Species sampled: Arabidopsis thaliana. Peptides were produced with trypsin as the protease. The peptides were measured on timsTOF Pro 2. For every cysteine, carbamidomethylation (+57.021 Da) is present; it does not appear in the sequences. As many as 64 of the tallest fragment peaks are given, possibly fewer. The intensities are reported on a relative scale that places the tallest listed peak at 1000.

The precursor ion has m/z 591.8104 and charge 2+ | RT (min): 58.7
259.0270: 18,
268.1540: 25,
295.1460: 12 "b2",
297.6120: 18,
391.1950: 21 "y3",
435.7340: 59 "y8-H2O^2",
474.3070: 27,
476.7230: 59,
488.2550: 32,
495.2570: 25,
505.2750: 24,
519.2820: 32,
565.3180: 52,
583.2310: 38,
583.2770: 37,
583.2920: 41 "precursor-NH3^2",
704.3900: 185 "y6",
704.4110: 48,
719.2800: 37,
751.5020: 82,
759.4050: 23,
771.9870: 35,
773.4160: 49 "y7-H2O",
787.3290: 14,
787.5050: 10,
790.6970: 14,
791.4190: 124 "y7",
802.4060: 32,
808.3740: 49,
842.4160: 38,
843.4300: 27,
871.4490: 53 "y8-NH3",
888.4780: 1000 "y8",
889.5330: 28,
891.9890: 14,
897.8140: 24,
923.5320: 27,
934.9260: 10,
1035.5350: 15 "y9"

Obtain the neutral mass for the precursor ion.
1181.606 Da, from (m/z − 1.00728) × 2.

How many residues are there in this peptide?
Residue count: 10.

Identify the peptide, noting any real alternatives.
{"FFPSLSLSER": "99%"}